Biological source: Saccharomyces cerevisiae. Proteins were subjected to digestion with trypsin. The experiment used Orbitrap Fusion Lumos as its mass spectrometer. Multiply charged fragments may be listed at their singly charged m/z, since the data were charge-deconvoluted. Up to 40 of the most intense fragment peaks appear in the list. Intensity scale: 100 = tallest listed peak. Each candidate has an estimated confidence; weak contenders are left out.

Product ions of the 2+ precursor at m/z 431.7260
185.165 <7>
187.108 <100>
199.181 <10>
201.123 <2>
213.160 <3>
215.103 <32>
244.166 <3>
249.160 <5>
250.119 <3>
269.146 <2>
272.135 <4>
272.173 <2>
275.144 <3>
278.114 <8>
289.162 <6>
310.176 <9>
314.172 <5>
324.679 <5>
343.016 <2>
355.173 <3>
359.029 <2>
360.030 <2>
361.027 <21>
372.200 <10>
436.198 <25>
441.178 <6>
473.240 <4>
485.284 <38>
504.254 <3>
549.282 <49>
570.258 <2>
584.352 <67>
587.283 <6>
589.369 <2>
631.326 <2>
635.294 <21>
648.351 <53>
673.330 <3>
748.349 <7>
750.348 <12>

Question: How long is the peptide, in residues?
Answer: Residue count: 7.

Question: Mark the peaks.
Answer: y2 at 289.16 | y3 at 436.20 | y4 at 549.28 | y4++ at 275.14 | y5 at 648.35 | y5++ at 324.68 | b2 at 215.10 | b3 at 314.17 | y2-NH3 at 272.14 | y3-CH4SO at 372.20 | y4-CH4SO at 485.28 | y5-CH4SO at 584.35 | y5-NH3 at 631.33 | a2 at 187.11 | int VL-CO at 185.17 | int VL at 213.16

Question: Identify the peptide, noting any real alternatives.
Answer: DVVLM(ox)NR
Chance of being right: 0.98

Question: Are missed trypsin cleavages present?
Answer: Missed cleavages: none.